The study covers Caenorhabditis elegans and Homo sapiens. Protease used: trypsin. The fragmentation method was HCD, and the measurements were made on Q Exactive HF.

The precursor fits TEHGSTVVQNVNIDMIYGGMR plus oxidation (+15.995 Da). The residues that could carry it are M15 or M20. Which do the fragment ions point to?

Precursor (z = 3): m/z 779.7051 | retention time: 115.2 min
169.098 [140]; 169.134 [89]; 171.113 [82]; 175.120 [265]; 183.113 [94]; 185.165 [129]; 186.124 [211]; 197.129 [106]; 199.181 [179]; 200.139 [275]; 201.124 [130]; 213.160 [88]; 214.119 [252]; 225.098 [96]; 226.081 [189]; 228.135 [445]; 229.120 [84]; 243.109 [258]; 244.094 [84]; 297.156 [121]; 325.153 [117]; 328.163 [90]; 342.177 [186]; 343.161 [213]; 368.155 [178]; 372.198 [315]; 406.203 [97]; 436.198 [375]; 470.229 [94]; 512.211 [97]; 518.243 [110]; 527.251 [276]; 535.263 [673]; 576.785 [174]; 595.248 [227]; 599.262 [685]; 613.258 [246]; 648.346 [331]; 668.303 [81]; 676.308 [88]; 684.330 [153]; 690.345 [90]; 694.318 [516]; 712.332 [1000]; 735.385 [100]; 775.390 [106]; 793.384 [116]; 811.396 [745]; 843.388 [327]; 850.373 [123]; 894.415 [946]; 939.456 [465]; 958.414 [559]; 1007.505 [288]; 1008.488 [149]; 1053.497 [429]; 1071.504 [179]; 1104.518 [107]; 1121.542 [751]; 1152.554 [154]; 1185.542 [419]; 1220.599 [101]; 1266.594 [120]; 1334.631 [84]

The site that agrees with y4 at 436.198, y5 at 599.262 and b19^2 at 1008.488 is M20 and not M15. It is on M20, making the peptide TEHGSTVVQNVNIDMIYGGM[+15.9949]R.

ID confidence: confident
Labelled peaks: 175.120 = y1, 183.113 = int. TV-H2O, 186.124 = int. NV-CO, 200.139 = int. VQ-CO, 201.124 = int. TV, 214.119 = int. NV, 228.135 = int. VQ, 229.120 = int. ID, 243.109 = int. QN, 328.163 = int. NVN, 342.177 = int. VQN, 343.161 = int. NID, 368.155 = b3, 372.198 = y4-CH4SO, 406.203 = b8^2, 436.198 = y4, 470.229 = b9^2, 512.211 = b5, 518.243 = b10-H2O^2, 527.251 = b10^2, 535.263 = y5-CH4SO, 576.785 = b11^2, 595.248 = b6-H2O, 599.262 = y5, 613.258 = b6, 648.346 = y6-CH4SO, 684.330 = a7, 690.345 = b13^2, 694.318 = b7-H2O, 712.332 = b7, 793.384 = b8-H2O, 811.396 = b8, 843.388 = y7, 894.415 = y8-CH4SO, 939.456 = b9, 958.414 = y8, 1007.505 = y9-CH4SO, 1008.488 = b19^2, 1053.497 = b10, 1071.504 = y9, 1121.542 = y10-CH4SO, 1152.554 = b11, 1185.542 = y10, 1266.594 = b12